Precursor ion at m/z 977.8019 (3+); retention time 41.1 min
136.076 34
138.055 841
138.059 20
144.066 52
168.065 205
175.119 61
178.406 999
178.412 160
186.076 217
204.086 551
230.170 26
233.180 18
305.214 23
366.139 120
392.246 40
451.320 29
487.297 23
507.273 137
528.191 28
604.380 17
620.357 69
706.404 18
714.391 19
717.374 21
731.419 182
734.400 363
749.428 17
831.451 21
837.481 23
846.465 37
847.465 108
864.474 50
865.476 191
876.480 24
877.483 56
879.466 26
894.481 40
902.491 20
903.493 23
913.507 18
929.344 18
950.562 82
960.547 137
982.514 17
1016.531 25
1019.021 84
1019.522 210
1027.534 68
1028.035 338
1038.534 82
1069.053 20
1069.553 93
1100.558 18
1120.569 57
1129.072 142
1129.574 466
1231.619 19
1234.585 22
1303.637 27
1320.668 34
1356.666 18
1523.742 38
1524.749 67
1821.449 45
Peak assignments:
175.119 → y1 +R
487.297 → y4 +QAL
731.419 → y6 +PF
894.481 → y7 +Y
1038.534 → y9 +GS
1320.668 → y12 +PAN
392.246 → b1 +(+304.21)-S
507.273 → b2 +D
620.357 → b3 +L
734.400 → b4 +N
831.451 → b5 +P
902.491 → b6 +A
1016.531 → b7 +N
714.391 → y6-17
1303.637 → y12-17
717.374 → b4-17
706.404 → a4
138.055 → oxonium HexNAc fragment
144.066 → oxonium HexNAc fragment
168.065 → oxonium HexNAc-2H2O
186.076 → oxonium HexNAc-H2O
204.086 → oxonium HexNAc
366.139 → oxonium HexHexNAc
528.191 → oxonium Hex2HexNAc
1027.534 → Y0(2+)
1129.072 → Y1(2+)
136.076 → imm(Y)
305.214 → whole tag
Leading candidate: (+304.21)-SDLNPANGSYPFQALR plus an N-glycan near 876 Da; its composition is open, taking the precursor as the M+1 isotope peak
Conf.: fairly high, 90%
Measured neutral mass: 2930.384 Da

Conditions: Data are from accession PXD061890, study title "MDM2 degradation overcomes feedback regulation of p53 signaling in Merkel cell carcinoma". Sample source (organism): Homo sapiens. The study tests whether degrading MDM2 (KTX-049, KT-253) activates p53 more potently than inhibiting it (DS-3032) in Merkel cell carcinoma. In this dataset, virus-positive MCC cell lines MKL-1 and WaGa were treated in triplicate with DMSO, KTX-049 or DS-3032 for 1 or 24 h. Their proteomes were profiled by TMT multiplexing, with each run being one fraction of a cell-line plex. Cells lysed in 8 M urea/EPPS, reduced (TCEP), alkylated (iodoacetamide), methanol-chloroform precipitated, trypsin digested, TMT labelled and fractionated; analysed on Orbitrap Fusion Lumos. The proteins were cleaved with trypsin. Instrument used: Orbitrap Fusion Lumos. Fragmentation used: HCD.